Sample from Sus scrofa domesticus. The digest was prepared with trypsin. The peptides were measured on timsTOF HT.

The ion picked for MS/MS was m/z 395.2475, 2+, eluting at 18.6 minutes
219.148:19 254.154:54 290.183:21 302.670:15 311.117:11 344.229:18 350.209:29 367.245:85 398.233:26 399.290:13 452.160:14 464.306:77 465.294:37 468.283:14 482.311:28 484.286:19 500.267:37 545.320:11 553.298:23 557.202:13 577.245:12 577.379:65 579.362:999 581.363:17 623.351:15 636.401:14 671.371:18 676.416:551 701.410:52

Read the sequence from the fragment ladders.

Precursor (2+) at m/z 395.2475: neutral mass 788.480 Da.

The y ladder begins at 19.018 (water plus a proton) and is read from the C-terminus:
y? 482.311: +463.293 = an unassigned stretch
y? 579.362: +97.051 = P
y? 676.416: +97.054 = P
Subtracting the last y ion from MH+: 113.07 = L/I

Reading from the N-terminal end, the b series starts at a proton (1.007):
b? 464.306: +463.299 = an unassigned stretch
b? 577.379: +113.073 = L/I
Delta mass, final b ion to full peptide (MH+ minus water): 194.10 = possibly G + H, or P + P (order not shown)

Given the precursor mass, the b ion at 464.306 and the y ion at 482.311 break bonds that are 156.12 apart: R

That gives LPPRL[gap 194.10]; these steps do not settle the rest. L = Leu or Ile.

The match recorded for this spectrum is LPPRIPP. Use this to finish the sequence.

Gap 194.10 -> PP (194.106)
Total: 788.491 Da calculated, 788.480 Da from the precursor.

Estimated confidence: 98%
Annotated peaks: y4 (482.311) | y5 (579.362) | y5 2+ (290.183) | y6 (676.416) | b4 (464.306) | b5 (577.379) | internal PRI (367.245)